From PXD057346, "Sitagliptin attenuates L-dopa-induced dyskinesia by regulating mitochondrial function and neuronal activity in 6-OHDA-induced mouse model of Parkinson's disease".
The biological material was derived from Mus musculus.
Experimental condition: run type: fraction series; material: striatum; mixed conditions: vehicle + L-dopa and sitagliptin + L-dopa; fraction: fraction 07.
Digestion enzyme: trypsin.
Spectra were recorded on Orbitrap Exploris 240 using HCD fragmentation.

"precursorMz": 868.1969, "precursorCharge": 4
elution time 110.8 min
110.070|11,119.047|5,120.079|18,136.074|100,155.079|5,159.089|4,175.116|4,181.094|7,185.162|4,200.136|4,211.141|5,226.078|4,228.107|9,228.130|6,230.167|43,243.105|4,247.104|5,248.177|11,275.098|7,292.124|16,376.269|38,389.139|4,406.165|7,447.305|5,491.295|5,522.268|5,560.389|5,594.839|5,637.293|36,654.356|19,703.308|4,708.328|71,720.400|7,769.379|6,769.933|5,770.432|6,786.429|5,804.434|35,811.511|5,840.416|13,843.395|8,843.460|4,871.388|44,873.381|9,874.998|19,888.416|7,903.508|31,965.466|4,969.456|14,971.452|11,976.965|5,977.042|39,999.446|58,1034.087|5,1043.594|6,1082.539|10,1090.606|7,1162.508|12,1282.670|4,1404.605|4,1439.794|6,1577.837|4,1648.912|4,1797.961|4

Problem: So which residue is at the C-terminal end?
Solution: The residue is lysine (K).

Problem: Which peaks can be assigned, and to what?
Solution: 376.269 (y1), 491.295 (y2), 654.356 (y3), 769.379 (y4), 840.416 (y5), 969.456 (y6), 1082.539 (y7), 1439.794 (y8), 720.400 (y8++), 769.933 (y9++), 874.998 (y11++), 903.508 (y12++), 977.042 (y13++), 1090.606 (y15++), 522.268 (b2), 637.293 (b3), 708.328 (b4), 871.388 (b5), 999.446 (b6), 1162.508 (b7), 1404.605 (b9), 843.395 (a5), 971.452 (a6), 155.079 (int. GP), 200.136 (int. NI-CO), 211.141 (int. PL), 228.130 (int. NI), 243.105 (int. QN), 292.124 (int. YQ), 406.165 (int. YQN), 120.079 (imm(F)), 136.074 (imm(Y)), 230.167 (intact tag), 770.432 (y9++ iso1)

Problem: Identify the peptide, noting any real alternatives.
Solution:
* [TMT6plex]-YEDAYQYQNIFGPLVK[TMT6plex]LEADYDK[TMT6plex] (prob. 99%)

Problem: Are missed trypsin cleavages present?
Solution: 1 (after K16).

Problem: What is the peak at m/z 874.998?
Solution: Ion: y11++. m/z: 874.998. Corresponds to the last 11 residues (PLVKLEADYDK), charge 2+.

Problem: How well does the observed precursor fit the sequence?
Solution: Calculated m/z 868.2088 implies an error of -13.7 ppm.

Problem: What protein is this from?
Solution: Regulator of nonsense transcripts 1 (Upf1, Q9EPU0), residues 291 to 313.